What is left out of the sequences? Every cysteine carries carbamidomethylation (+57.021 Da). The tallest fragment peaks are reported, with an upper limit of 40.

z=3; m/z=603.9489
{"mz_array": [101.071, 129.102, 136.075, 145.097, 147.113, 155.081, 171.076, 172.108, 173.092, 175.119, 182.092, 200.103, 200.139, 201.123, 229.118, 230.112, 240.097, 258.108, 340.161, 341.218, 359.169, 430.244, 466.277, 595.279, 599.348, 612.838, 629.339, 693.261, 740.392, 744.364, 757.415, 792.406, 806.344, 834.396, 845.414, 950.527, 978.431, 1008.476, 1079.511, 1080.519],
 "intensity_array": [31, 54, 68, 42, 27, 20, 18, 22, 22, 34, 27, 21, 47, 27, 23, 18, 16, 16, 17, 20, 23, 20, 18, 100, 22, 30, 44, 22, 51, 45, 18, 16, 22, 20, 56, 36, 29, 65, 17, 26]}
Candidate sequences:
- LSCHDSHCTLPNQIK, probability 60%
Peak annotations: 101.071 = Imm-Q, 129.102 = y1-H2O, 147.113 = y1, 201.123 = b2, 599.348 = y5

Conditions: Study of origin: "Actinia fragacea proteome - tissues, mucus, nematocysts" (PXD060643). The sample was sourced from Actinia fragacea. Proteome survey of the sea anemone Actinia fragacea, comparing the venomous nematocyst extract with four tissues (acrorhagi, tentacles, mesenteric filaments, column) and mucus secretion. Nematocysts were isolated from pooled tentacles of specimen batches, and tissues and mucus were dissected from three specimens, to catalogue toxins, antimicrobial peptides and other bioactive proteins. Conditions of this sample: material: nematocysts; extract: SDT buffer protein extract, trypsin digest. Proteolytic enzyme: trypsin. Recorded on Q Exactive HF.